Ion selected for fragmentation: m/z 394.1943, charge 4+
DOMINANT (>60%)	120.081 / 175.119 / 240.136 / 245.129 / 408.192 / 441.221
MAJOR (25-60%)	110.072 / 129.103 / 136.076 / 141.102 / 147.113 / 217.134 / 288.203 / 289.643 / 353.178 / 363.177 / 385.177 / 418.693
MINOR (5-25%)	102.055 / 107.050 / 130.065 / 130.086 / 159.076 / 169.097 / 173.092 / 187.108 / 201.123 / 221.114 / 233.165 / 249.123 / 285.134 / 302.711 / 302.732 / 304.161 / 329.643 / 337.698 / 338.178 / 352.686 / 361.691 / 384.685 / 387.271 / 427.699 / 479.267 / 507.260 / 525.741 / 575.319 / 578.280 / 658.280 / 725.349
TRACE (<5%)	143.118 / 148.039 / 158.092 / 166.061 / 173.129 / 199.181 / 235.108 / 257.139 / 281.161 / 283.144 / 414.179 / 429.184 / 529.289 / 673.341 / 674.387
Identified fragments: 175.119 y1 +R | 304.161 y2 +E | 441.221 y3 +H | 221.114 y3++ | 578.280 y4 +H | 289.643 y4++ | 725.349 y5 +F | 363.177 y5++ | 427.699 y6++ +E | 245.129 b2 +PF | 408.192 b3 +Y | 507.260 b4 +V | 158.092 y1-NH3 | 418.693 y6-H2O++ | 525.741 y8-NH3++ | 217.134 a2 | 479.267 a4 | 257.139 FH-CO internal | 285.134 FH internal | 414.179 EFH internal | 102.055 imm(E) | 110.072 imm(H) | 120.081 imm(F) | 136.076 imm(Y)
Likeliest peptide: PFYVNVEFHHER
How sure: firm
Mods: none | Share of listed intensity explained: 59% | Source protein: Breakpoint cluster region protein (BCR, P11274) | Species: Homo sapiens | Observed mass: 1572.748 Da

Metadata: Sample: Homo sapiens. The sample: material: saliva; clinical group: healthy; fraction: 6. Digest: trypsin. Note that fragmentation was by HCD.